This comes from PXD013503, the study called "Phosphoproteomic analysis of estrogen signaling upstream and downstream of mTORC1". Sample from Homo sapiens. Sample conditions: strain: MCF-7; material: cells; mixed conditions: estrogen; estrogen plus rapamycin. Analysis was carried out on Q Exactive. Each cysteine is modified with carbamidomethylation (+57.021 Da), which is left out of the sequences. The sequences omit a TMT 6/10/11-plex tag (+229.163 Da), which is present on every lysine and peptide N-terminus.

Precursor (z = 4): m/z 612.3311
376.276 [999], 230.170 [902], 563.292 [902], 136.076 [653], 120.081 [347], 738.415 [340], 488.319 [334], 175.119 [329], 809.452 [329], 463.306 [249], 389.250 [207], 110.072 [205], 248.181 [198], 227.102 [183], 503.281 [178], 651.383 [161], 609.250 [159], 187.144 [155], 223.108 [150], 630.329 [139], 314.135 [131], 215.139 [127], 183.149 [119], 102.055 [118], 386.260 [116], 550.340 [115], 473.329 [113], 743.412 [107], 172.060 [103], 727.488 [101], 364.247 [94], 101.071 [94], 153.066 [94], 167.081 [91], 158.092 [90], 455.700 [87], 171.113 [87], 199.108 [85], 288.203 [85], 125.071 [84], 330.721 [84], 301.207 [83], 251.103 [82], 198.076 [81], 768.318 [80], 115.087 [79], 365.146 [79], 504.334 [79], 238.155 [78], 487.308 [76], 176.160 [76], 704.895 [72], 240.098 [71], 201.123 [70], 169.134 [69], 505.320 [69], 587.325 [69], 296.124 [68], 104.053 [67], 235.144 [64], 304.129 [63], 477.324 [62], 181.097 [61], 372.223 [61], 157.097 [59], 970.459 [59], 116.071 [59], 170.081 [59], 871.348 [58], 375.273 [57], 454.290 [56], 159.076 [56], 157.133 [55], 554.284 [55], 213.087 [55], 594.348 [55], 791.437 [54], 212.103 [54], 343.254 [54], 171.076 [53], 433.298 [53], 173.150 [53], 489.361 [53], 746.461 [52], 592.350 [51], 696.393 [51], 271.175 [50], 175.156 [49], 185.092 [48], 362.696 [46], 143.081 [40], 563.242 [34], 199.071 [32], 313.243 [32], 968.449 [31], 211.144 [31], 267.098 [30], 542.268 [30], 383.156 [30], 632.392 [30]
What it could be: {"AKS(+79.97)PTPESSTIASYVTLR": "90%", "AKSPT(+79.97)PESSTIASYVTLR": "5%"}
Elemental formula: C99[13C]8H179N24[15N]2O36P
Cleavages seen: 8 of 17
Precursor neutral mass: 2445.295 Da
Order taken from the database: K2-I11
Peak labels under the best match:
102.06,imm. E
136.08,imm. Y
158.09,y1-NH3
175.12,y1
230.17,tag ion
271.18,y2-NH3
288.20,y2
296.12,PES-H2O internal
301.21,b1
314.14,PES internal
364.25,b3-H3PO4²⁺
372.22,y3-NH3
389.25,y3
488.32,y4
503.28,b5-H2O²⁺
651.38,y5
727.49,b3-H3PO4
738.42,y6
791.44,y7-H2O
809.45,y7